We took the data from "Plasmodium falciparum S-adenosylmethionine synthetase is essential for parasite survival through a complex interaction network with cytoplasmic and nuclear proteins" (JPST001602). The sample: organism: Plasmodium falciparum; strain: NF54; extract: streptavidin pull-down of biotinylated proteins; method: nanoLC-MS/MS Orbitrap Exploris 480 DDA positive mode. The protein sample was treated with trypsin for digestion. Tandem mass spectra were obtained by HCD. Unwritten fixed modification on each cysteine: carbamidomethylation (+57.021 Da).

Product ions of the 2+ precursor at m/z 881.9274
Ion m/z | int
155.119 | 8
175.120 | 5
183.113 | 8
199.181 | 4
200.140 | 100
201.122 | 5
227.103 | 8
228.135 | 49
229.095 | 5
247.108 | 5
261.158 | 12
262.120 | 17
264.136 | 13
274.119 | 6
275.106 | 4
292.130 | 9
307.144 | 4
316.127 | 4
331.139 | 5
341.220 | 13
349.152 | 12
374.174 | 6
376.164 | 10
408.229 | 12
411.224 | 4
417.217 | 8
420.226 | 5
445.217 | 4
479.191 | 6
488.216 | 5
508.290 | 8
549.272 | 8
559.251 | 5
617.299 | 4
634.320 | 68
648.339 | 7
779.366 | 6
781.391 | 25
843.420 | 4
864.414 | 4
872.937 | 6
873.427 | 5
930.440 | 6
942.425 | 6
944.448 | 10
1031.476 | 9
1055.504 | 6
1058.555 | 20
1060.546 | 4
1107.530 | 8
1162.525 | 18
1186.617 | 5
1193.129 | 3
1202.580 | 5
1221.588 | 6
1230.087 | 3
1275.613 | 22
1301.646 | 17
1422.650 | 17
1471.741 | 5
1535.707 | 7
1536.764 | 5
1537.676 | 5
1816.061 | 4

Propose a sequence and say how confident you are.
NIISNNYYFPEFNK, very high

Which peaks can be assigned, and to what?
183.113 = internal IS-18, 200.140 = a2, 201.122 = internal IS, 227.103 = internal PE, 228.135 = b2, 229.095 = internal NN, 261.158 = y2, 262.120 = internal FN, 316.127 = internal SNN, 341.220 = b3, 374.174 = internal FPE, 408.229 = y3, 411.224 = b4-17, 479.191 = internal SNNY, 488.216 = internal PEFN, 617.299 = y5-17, 634.320 = y5, 781.391 = y6, 872.937 = prec-18(2+), 873.427 = prec-17(2+), 944.448 = y7, 1107.530 = y8, 1422.650 = y11, 1535.707 = y12

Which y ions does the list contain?
y2, y3, y5, y6, y7, y8, y11 and y12.

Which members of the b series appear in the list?
b2 and b3.